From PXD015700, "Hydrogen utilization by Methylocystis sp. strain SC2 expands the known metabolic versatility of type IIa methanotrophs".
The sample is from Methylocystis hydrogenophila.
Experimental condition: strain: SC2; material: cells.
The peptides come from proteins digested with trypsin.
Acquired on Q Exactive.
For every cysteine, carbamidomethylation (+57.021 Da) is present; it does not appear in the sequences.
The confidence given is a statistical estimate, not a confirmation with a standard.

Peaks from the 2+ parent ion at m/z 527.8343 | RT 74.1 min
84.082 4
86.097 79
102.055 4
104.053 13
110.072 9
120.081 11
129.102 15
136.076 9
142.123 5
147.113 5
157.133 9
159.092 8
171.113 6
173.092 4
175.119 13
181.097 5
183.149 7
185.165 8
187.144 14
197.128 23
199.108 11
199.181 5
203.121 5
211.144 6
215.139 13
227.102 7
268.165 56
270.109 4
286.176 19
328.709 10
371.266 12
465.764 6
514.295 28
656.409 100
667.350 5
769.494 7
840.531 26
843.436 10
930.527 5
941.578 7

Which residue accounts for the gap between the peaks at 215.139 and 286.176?
The interval measures 71.037 and matches alanine (A), residue mass 71.037.

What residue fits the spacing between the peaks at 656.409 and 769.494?
The peaks are 113.085 apart, matching leucine or isoleucine (L/I) with residue mass 113.084.

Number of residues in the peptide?
10 residues in total.

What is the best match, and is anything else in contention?
ITAIPLIASR
Assignment confidence: 99%

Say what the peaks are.
175.119  y1
656.409  y6
328.709  y6 2+
769.494  y7
840.531  y8
941.578  y9
215.139  b2
286.176  b3
197.128  b2-H2O
268.165  b3-H2O
187.144  a2
173.092  int TA
183.149  int IP-CO
211.144  int IP
86.097  immonium L/I

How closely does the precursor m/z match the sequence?
A theoretical m/z of 527.8346 puts the error at -0.6 ppm.